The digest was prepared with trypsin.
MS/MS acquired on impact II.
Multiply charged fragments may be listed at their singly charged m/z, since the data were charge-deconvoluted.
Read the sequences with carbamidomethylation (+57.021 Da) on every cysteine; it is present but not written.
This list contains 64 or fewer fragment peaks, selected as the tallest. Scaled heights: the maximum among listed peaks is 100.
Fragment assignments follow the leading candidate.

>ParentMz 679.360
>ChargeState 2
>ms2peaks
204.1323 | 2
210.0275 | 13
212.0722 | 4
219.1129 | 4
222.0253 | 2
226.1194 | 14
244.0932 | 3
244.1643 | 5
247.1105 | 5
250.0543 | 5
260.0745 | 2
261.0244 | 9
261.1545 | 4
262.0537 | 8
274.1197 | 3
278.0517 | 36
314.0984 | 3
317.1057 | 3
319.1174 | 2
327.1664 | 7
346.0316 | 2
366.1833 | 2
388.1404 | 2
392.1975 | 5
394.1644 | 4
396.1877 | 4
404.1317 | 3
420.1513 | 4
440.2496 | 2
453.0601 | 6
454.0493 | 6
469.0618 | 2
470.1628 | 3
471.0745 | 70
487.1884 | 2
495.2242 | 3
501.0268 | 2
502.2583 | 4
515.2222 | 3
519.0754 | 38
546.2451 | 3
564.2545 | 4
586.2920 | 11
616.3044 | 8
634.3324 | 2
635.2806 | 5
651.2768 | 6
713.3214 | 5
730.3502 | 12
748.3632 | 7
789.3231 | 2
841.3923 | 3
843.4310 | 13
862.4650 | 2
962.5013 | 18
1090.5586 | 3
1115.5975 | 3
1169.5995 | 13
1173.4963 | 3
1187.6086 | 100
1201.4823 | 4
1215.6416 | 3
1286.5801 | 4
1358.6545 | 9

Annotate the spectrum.
204.13 y2 +GK, 261.15 y3 +G, 392.20 y4 +M, 635.28 y6 +NE, 748.36 y7 +L, 962.50 y9 +TL, 1090.56 y10 +Q, 1187.61 y11 +P, 730.35 y7-H2O, 843.43 y8-H2O, 1169.60 y11-H2O, 327.17 int PQT, 440.25 int IPQT

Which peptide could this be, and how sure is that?
GIPQTLLNEMGGK
Confidence in the match: 99%
Competing matches: n/a

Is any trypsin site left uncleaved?
It has none.

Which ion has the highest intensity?
For m/z 1187.6086, the assignment is y11: the last 11 residues (PQTLLNEMGGK), charge 1+.

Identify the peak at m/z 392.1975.
m/z 392.1975 represents y4, namely the last 4 residues (MGGK), charge 1+.